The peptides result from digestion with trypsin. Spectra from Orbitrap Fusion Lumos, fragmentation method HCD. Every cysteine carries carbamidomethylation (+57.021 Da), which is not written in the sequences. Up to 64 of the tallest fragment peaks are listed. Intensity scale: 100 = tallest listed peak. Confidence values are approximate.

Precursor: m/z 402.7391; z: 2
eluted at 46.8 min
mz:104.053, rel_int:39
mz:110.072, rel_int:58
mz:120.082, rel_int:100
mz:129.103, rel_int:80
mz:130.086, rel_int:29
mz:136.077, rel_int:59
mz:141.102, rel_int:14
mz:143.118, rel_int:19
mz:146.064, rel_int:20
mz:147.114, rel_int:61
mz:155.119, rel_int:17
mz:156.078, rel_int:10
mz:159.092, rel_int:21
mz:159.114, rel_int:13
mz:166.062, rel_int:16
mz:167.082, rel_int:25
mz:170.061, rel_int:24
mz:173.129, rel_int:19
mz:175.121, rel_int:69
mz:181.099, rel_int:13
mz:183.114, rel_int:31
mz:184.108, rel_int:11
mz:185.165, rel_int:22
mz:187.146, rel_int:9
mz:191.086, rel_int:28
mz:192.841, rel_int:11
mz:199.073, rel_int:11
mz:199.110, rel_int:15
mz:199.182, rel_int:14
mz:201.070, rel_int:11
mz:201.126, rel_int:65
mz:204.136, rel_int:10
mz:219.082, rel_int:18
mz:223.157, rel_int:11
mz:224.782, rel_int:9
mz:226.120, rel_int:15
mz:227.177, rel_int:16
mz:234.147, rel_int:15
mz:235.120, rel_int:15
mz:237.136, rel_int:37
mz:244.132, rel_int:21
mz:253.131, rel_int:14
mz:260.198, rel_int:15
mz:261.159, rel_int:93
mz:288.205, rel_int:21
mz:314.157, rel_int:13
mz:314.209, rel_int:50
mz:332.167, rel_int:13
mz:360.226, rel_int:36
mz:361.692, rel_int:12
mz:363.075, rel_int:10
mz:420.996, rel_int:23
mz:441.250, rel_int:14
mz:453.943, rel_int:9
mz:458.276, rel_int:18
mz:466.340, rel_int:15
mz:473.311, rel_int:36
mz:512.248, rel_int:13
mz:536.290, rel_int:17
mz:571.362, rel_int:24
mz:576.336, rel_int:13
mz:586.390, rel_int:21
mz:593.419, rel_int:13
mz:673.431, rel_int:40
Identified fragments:
147.114,y1
261.159,y2
360.226,y3
473.311,y4
586.390,y5
673.431,y6
219.082,b2
332.167,b3
129.103,y1-H2O
130.086,y1-NH3
244.132,y2-NH3
201.070,b2-H2O
314.157,b3-H2O
191.086,a2
314.209,internal-SLL
104.053,imm(M)
Candidate sequences:
* MSLLVNK (near certain)
PTMs: none
Chemical formula: C35H65N9O10S
Mass error: +7.6 ppm
Share of listed intensity explained: 36%
Cleavages seen: 6 of 6
Observed mass: 803.464 Da